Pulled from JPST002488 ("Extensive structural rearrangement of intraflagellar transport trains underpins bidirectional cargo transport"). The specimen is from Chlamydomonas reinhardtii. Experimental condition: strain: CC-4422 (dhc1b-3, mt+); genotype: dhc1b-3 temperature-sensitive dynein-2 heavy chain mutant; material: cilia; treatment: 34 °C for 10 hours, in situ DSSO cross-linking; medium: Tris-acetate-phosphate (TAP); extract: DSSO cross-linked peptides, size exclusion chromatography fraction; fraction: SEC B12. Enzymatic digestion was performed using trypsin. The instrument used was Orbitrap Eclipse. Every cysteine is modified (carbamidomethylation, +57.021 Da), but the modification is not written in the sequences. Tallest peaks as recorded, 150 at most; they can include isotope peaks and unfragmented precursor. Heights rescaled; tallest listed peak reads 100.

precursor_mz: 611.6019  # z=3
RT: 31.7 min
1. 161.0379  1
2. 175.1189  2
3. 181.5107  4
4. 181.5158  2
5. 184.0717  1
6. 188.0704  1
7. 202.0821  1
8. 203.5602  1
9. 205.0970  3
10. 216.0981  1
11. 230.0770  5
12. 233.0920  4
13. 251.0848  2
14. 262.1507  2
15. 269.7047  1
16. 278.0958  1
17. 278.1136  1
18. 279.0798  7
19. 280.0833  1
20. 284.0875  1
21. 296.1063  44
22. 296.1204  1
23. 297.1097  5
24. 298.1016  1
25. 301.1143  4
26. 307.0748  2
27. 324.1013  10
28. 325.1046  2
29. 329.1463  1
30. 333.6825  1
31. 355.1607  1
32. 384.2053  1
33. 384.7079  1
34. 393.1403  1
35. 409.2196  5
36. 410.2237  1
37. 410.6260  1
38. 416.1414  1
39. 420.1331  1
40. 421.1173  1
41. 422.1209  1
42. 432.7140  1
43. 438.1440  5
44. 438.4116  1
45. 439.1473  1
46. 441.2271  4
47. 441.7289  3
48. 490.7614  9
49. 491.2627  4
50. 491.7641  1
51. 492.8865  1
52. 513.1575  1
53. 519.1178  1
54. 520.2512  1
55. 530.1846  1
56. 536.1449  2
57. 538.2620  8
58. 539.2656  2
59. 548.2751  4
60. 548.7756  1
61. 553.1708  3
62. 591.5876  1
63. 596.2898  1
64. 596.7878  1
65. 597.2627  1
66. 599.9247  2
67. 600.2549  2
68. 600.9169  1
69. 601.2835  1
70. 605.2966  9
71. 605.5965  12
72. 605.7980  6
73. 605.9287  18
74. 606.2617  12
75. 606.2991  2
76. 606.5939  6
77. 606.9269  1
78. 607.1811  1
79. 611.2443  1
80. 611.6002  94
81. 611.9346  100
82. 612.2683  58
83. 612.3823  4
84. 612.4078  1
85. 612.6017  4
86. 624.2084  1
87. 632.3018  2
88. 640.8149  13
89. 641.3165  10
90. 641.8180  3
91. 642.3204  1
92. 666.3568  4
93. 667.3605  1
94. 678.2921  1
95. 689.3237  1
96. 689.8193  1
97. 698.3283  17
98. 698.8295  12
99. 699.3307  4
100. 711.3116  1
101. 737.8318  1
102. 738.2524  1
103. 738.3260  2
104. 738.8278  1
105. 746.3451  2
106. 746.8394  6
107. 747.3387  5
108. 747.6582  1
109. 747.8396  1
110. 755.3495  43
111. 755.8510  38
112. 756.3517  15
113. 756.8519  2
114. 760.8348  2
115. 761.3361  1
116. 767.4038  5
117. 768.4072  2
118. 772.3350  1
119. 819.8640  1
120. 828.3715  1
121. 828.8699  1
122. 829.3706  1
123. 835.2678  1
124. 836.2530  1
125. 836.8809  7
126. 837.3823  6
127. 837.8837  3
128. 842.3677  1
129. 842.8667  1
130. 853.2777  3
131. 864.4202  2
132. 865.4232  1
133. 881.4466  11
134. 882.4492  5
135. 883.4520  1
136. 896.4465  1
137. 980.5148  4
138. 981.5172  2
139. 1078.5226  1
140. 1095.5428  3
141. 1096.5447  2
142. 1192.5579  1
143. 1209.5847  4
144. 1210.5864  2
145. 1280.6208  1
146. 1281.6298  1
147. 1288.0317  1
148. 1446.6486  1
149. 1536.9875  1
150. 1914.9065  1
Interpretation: CYNDANDVNTKEFSR, 0.99
PTMs: only the fixed ones | Precursor mass error: +2.4 ppm | Share of listed intensity explained: 92% | Source protein: FAP133 (DIC5, H6UI23) | Residues whose order the peaks leave open: none
Annotated peaks:
precursor^3+i 611.9346
precursor^3 611.6002
precursor^3+2i 612.2683
a2 296.1063
y13^2 755.3495
y13^2+i 755.8510
precursor-NH3^3 605.9287
y12^2 698.3283
y13^2+2i 756.3517
y11^2 640.8149
y12^2+i 698.8295
precursor-H2O^3 605.5965
precursor-NH3^3+i 606.2617
y7 881.4466
b2 324.1013
y11^2+i 641.3165
y8^2 490.7614
y10^2 605.2966
y4 538.2620
y14^2 836.8809
precursor-NH3^3+2i 606.5939
y14^2+i 837.3823
y13-NH3^2 746.8394
y10^2+i 605.7980
y13-NH3^2+i 747.3387
y6 767.4038
int(ND) 230.0770
a2+i 297.1097
y7+i 882.4492
b3 438.1440
y3 409.2196
y5 666.3568
y8 980.5148
precursor^3+3i 612.6017
y9^2 548.2751
y8^2+i 491.2627
int(NDA) 301.1143
y10 1209.5847
y12^2+2i 699.3307
y7^2 441.2271
y9 1095.5428
b7 853.2777
y11^2+2i 641.8180
y7^2+i 441.7289
b4 553.1708
y14^2+2i 837.8837
y7-NH3 864.4202
y10^2+2i 606.2991
y13-H2O^2 746.3451
y2 262.1507
y10+i 1210.5864
y4+i 539.2656
b4-NH3 536.1449
y8+i 981.5172
y1 175.1189
y13^2+3i 756.8519
b2+i 325.1046
y9+i 1096.5447
y11-NH3^2 632.3018
y6+i 768.4072
b3-NH3 421.1173
y10-NH3 1192.5579
b7-H2O 835.2678
y7+2i 883.4520
y9^2+i 548.7756
y3+i 410.2237
y14-NH3^2 828.3715
int(DAND) 416.1414
precursor-NH3^3+3i 606.9269
y7-NH3^2 432.7140
b3+i 439.1473
y6^2 384.2053
y5^2 333.6825
y5+i 667.3605
y11+i 1281.6298
y12-NH3^2 689.8193
y11 1280.6208
b7-NH3 836.2530
y14-NH3^2+i 828.8699
y10-H2O^2 596.2898
int(NDV) 329.1463
int(ND-CO) 202.0821
y8^2+2i 491.7641
y14-NH3^2+2i 829.3706
y10-H2O^2+i 596.7878
y13-NH3^2+2i 747.8396
y7-NH3+i 865.4232
b5 624.2084
y9-NH3 1078.5226
b3-H2O 420.1331
int(YND) 393.1403
b5-NH3 607.1811
y4-H2O 520.2512
b3-NH3+i 422.1209
b6 738.2524
y12-H2O^2 689.3237
y11^2+3i 642.3204
int(YN) 278.1136
y6^2+i 384.7079
int(NT) 216.0981